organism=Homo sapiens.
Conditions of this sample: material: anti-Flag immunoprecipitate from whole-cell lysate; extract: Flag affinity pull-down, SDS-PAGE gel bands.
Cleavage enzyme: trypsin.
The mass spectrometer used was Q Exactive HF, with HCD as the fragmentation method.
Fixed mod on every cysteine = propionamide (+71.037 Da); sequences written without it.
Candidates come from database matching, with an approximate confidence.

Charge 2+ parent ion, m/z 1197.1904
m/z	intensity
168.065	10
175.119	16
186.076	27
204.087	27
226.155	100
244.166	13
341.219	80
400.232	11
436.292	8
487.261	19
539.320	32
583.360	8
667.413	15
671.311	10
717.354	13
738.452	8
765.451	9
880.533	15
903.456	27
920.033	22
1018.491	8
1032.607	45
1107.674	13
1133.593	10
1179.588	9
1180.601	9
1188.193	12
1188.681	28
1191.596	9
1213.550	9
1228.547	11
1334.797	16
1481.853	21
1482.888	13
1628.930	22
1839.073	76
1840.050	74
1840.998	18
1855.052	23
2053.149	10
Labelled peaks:
244.166  y2
341.219  y3
539.320  y5
667.413  y6
738.452  y7
880.533  y9
1481.853  y14
1628.930  y15
1839.073  y17
920.033  y17(2+)
1032.607  y19(2+)
765.451  b7
1855.052  b17
2053.149  b19
226.155  y2-H2O
1188.193  precursor-H2O(2+)
1188.681  precursor-NH3(2+)
436.292  int. PKPI
583.360  int. PKPIF
Peptide matches:
* LSEPKPIFFNLNIAAAKPTPPK, 99%
PTMs: none; Molecular formula: C114H181N27O29; Monoisotopic mass: 2392.3519 Da; Explained intensity: 60%; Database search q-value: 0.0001; Measured neutral mass: 2392.366 Da; Order taken from the database: L1-E3, P4-K5, P6-I7, F9-I13, P18-T19, P21-K22